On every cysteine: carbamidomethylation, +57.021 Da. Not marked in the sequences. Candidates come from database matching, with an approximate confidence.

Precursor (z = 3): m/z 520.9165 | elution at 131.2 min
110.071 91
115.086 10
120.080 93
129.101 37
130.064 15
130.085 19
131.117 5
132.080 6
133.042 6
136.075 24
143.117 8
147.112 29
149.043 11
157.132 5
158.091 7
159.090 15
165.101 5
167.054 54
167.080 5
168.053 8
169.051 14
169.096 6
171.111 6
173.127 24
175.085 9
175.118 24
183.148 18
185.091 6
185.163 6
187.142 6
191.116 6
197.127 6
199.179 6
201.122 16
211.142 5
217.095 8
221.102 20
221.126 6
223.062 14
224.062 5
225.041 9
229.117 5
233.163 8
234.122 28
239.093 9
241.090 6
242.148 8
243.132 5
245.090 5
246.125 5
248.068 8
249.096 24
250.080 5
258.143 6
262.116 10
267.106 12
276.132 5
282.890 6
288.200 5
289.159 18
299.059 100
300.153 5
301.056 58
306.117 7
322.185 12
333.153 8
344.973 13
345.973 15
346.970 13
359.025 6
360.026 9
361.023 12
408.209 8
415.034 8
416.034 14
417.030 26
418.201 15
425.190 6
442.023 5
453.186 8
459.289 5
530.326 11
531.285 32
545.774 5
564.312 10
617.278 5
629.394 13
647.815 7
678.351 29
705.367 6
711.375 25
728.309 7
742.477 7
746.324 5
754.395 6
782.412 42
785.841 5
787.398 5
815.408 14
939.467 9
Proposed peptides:
- EHGFFQHFIEGGR	almost certain
Modifications: none; Calculated mass: 1559.7270 Da; Backbone bonds with an ion: 8 of 12; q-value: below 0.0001; Source protein: Ubiquitin thioesterase (OTUB1, A0A671U744); Residues: 181-193; Species: Sparus aurata; Precursor neutral mass: 1559.728 Da
Fragment annotation: 110.07 is H immonium | 120.08 is F immonium | 158.09 is y1-17 | 175.12 is y1 | 249.10 is b2-18 | 267.11 is b2 | 289.16 is y3 | 300.15 is internal-IEG | 306.12 is b3-18 | 408.21 is y7^2+ | 418.20 is y4 | 453.19 is b4-18 | 531.29 is y5 | 545.77 is y9^2+ | 647.82 is y11^2+ | 678.35 is y6 | 728.31 is b6-18 | 746.32 is b6 | 815.41 is y7

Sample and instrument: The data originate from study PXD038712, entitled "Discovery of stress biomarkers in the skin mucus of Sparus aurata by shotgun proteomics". Origin (species): Sparus aurata. The sample: material: skin mucus; treatment: repeated net-handling. The sample was digested using trypsin. Tandem mass spectra were obtained on Q Exactive.